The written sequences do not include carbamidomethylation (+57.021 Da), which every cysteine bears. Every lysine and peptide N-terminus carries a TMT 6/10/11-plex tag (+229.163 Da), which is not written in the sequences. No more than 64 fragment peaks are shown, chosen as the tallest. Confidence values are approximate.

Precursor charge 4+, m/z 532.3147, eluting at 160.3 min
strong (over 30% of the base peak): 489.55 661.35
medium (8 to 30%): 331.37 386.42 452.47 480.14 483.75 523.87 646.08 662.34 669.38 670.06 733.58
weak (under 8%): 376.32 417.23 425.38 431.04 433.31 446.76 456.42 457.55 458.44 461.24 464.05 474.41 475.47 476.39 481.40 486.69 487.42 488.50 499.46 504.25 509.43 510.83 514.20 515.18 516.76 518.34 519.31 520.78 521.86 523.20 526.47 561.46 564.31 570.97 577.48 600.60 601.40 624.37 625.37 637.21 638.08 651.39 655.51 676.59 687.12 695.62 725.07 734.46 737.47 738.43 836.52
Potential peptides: {"LLPAIVHINHQPFLER": "almost certain"}
Modifications: only the fixed ones; Explained intensity: 52%; Bonds covered: 7 of 15
Matched peaks: y5^2+ at 331.37, y3 at 417.23, b11^3+ at 489.55, y4 at 564.31, b4 at 624.37, b4 isotope at 625.37, y10^2+ at 646.08, y5 at 661.35, y5 isotope at 662.34, b10^2+ at 669.38, b11^2+ at 733.58, b5 at 737.47, b5 isotope at 738.43, b6 at 836.52

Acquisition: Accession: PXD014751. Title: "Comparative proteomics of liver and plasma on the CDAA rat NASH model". The sample derives from Rattus norvegicus. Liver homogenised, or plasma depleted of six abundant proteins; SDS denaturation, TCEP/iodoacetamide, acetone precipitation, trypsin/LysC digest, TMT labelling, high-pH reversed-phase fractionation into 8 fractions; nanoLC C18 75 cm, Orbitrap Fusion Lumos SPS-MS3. Conditions of this sample: strain: Han Wistar (RjHan:WI); time: 12 weeks on diet; diet: CDAA and CSAA animals mixed in one TMT plex. The digest was prepared with trypsin. Fragmentation by CID; spectra measured on Orbitrap Fusion Lumos. Low-resolution MS/MS; allow 0.5 m/z on fragment masses.